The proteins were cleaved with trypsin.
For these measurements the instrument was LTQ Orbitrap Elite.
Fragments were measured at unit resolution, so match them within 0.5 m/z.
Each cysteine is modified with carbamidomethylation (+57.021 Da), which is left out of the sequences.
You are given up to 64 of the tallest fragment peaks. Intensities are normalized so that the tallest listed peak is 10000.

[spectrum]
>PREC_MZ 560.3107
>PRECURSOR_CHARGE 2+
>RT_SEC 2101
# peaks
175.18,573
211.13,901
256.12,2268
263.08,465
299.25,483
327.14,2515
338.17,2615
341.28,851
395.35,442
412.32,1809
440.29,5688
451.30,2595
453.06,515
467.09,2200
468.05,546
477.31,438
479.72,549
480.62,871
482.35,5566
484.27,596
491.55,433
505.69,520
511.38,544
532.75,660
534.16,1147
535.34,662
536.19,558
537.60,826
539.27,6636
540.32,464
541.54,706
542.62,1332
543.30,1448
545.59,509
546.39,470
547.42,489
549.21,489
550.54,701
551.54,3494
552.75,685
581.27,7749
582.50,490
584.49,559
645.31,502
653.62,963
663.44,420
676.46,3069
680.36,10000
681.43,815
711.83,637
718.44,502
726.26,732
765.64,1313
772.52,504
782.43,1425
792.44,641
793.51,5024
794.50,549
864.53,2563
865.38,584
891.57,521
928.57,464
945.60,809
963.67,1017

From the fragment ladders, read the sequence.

Since the precursor at m/z 560.3107 has charge 2+, its neutral mass is 1118.607 Da.

The y series goes from the C-terminus, and its starting value is water plus a proton (19.018):
y1 175.18: +156.16 = R
y2 338.17: +162.99 = Y
y3 467.09: +128.92 = E
y4 581.27: +114.18 = N
y5 680.36: +99.09 = V
y6 793.51: +113.15 = L/I
y7 864.53: +71.02 = A
y8 963.67: +99.14 = V
Final y -> MH+: 155.94 = a gap (could be R, or G + V, in either order)

b ions: N-terminus first, starting mass one proton (1.007):
b(n) 256.12: +255.11 = a gap (could be R + V, in either order)
b(n) 327.14: +71.02 = A
b(n) 440.29: +113.15 = L/I
b(n) 539.27: +98.98 = V
b(n) 653.62: +114.35 = N
b(n) 782.43: +128.81 = E
b(n) 945.60: +163.17 = Y
From the final b ion to the full peptide (MH+, water subtracted): 156.00 = R

So far the sequence reads <gap 155.94>VALVNEYR, with masses in place of the unread parts. L is written for L/I.

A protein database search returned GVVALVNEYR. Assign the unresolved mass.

GV weighs 156.090, for the gap of 155.94.
The whole peptide comes to 1118.608 Da, against 1118.607 measured.

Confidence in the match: 0.99
Peak labels: 175.18 (y1), 256.12 (b3), 299.25 (a4), 327.14 (b4), 338.17 (y2), 412.32 (a5), 440.29 (b5), 467.09 (y3), 468.05 (y3 M+1), 482.35 (y8 2+), 511.38 (a6), 539.27 (b6), 540.32 (b6 M+1), 551.54 (precursor-H2O 2+), 581.27 (y4), 653.62 (b7), 680.36 (y5), 681.43 (y5 M+1), 782.43 (b8), 793.51 (y6), 794.50 (y6 M+1), 864.53 (y7), 865.38 (y7 M+1), 928.57 (b9-NH3), 945.60 (b9), 963.67 (y8)